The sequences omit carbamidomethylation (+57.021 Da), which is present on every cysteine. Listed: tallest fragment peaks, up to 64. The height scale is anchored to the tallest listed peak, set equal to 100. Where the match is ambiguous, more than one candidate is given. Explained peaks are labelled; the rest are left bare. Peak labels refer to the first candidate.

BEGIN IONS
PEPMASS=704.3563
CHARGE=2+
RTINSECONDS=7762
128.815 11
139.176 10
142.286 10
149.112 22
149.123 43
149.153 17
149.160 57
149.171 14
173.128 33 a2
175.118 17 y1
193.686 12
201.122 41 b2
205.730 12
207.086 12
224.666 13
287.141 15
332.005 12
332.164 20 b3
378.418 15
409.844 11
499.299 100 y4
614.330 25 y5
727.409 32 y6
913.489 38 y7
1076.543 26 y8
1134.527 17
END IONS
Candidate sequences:
1. SLMYWLDPNLR [0.99]
Share of listed intensity explained: 52%
Bond coverage: 7 of 10
Taxon: Homo sapiens
Measured neutral mass: 1406.698 Da

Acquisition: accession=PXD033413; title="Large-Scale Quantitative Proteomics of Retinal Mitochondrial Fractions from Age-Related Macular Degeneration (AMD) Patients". Sample source (organism): Homo sapiens. Experimental condition: material: retinal pigment epithelium, organelle-enriched fraction; clinical group: no AMD (Minnesota Grading System stage 1). For digestion, trypsin was used. The measurements were made on Orbitrap Fusion Lumos.